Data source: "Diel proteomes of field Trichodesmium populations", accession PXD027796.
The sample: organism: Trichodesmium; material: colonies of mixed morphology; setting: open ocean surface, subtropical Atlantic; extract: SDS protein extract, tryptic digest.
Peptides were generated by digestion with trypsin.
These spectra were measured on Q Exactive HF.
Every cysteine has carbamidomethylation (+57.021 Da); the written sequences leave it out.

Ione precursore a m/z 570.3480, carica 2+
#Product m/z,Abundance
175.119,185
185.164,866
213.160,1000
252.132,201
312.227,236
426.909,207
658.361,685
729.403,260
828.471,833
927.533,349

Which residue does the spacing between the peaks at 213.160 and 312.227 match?
With a residue mass of 99.068, valine (V) matches the gap of 99.067.

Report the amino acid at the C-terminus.
Residue: arginine (R).

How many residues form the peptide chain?
The peptide is 11 residues long.

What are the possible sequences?
VLVVAPNSGKR
Chance of being right: 99%

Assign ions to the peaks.
mz,ion
213.16,b2
185.16,a2
828.47,y8
658.36,y6
927.53,y9
729.40,y7
312.23,b3
175.12,y1